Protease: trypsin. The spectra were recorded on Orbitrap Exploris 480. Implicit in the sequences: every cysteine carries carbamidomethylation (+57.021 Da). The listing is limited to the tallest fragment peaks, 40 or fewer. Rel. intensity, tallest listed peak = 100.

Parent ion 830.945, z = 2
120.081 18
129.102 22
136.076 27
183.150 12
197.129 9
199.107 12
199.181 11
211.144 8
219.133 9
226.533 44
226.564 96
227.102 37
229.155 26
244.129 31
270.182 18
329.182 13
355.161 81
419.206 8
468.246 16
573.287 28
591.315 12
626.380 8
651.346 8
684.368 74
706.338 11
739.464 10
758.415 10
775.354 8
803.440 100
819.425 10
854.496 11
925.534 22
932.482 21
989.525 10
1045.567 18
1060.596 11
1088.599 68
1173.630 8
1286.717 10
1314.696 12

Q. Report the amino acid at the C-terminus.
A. S = serine.

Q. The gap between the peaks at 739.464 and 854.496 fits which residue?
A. Here the gap is 115.032, a match for aspartate (D) with its residue mass of 115.027.

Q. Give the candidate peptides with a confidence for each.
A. VGLLDKIDAYPEQLS, 99%

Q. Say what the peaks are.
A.
a2	129.102
Y immonium	136.076
y2	219.133
b3	270.182
y3-H2O	329.182
int. PEQ	355.161
int. PEQL	468.246
y5	573.287
b6	626.380
b7	739.464
b8	854.496
b9	925.534
a10	1060.596
b10	1088.599
b12	1314.696

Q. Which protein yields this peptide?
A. Amino acid ABC transporter ATP-binding protein, PAAT family (Ferpe_1206, H9UCQ1), residues 143 to 157.